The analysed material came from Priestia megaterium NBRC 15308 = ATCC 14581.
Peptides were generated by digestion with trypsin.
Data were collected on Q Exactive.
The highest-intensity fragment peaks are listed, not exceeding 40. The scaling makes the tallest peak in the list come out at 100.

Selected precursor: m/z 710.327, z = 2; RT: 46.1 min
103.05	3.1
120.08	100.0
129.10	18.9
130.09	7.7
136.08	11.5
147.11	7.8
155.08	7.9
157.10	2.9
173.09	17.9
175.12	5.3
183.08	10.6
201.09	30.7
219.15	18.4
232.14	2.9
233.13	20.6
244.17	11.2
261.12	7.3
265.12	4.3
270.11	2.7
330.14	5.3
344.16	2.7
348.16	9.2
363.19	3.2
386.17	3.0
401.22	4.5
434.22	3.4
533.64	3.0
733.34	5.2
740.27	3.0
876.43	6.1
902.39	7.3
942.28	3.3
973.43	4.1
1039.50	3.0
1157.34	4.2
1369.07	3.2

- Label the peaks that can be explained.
  147.11 -> y1; 363.19 -> y3; 434.22 -> y4; 902.39 -> y8; 973.43 -> y9; 201.09 -> b2; 348.16 -> b3; 129.10 -> y1-H2O; 130.09 -> y1-NH3; 183.08 -> b2-H2O; 330.14 -> b3-H2O; 173.09 -> a2; 265.12 -> int TY; 120.08 -> imm. F; 136.08 -> imm. Y

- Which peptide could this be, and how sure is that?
    EAFVATCTYASEK (confidence 99%)

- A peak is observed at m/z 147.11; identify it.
  The annotation at m/z 147.11 is y1, which stands for the last residue (K), charge 1+.